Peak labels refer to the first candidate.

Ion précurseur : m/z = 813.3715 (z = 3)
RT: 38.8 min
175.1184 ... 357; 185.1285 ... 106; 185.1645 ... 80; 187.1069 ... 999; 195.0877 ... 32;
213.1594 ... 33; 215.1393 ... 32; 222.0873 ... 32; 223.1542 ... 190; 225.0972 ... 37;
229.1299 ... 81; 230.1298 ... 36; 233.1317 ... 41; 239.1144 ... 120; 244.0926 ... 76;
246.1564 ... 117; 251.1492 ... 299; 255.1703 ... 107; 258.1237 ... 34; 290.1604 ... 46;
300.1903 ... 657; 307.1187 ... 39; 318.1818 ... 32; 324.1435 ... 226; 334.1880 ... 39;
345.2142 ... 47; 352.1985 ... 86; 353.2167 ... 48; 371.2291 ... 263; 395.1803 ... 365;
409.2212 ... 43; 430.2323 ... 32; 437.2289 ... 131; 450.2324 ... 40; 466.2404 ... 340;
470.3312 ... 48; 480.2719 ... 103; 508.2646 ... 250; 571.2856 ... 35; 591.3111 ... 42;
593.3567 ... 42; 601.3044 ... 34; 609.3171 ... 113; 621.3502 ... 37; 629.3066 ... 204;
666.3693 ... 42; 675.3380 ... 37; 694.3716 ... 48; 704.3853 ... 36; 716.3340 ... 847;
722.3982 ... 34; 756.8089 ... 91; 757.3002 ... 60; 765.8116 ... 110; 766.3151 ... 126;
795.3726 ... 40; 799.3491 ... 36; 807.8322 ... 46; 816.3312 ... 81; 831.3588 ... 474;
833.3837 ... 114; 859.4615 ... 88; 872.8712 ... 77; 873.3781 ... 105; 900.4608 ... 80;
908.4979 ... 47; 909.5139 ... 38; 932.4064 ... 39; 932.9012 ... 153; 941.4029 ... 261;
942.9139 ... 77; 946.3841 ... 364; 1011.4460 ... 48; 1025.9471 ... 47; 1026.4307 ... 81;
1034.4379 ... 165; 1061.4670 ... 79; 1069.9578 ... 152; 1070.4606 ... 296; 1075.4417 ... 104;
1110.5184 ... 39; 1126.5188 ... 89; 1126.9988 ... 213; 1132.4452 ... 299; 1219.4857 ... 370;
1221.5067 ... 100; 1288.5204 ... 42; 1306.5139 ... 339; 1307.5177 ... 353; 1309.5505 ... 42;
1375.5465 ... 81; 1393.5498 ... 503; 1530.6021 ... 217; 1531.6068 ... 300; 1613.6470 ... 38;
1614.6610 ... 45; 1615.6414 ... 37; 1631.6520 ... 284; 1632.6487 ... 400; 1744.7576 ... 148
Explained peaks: 175.1184 (y1), 185.1285 (internal IA), 185.1645 (internal VI-CO), 187.1069 (b2), 213.1594 (internal VI), 215.1393 (internal LT), 223.1542 (internal HL-CO), 225.0972 (internal HS), 229.1299 (y2-NH3), 230.1298 (internal AW-CO), 239.1144 (internal TH), 246.1564 (y2), 251.1492 (internal HL), 258.1237 (internal AW), 300.1903 (b3), 324.1435 (internal WH), 334.1880 (internal HLT-H2O), 352.1985 (internal HLT), 353.2167 (b4-H2O), 371.2291 (b4), 395.1803 (internal AWH), 409.2212 (y3), 437.2289 (internal WHL), 466.2404 (y4), 508.2646 (internal IAWH), 601.3044 (b11-H2O^2+), 629.3066 (y5), 666.3693 (a6), 694.3716 (b6), 716.3340 (y6), 756.8089 (y14-H2O^2+), 757.3002 (y14-NH3^2+), 765.8116 (y14^2+), 766.3151 (y14^2+ M+1), 795.3726 (b15-H2O^2+), 807.8322 (y15-NH3^2+), 816.3312 (y15^2+), 831.3588 (y7), 872.8712 (y16^2+), 873.3781 (y16^2+ M+1), 908.4979 (b8), 932.4064 (y17-H2O^2+), 932.9012 (y17-NH3^2+), 941.4029 (y17^2+), 946.3841 (y8), 1025.9471 (y18-NH3^2+), 1034.4379 (y18^2+), 1061.4670 (y19-NH3^2+), 1069.9578 (y19^2+), 1070.4606 (y19^2+ M+1), 1075.4417 (y9), 1126.5188 (y20^2+), 1132.4452 (y10), 1219.4857 (y11), 1288.5204 (y12-H2O), 1306.5139 (y12), 1307.5177 (y12 M+1), 1375.5465 (y13-H2O), 1393.5498 (y13), 1530.6021 (y14), 1531.6068 (y14 M+1), 1613.6470 (y15-H2O), 1614.6610 (y15-H2O M+1), 1631.6520 (y15), 1632.6487 (y15 M+1), 1744.7576 (y16)
Best match: SVIAWHLTHSSSGEDDSYGYAR
P(correct): 99%
Elemental formula: C106H152N30O37
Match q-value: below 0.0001
Organism: Phaeodactylum tricornutum
Precursor neutral mass: 2437.093 Da
Residues whose order the peaks leave open: S1-V2

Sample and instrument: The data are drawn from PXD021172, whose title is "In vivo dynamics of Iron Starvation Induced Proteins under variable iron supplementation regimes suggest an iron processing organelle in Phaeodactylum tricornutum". organism=Phaeodactylum tricornutum. Conditions of this sample: material: cells. Protease for the digest: trypsin. Instrument: Q Exactive Plus.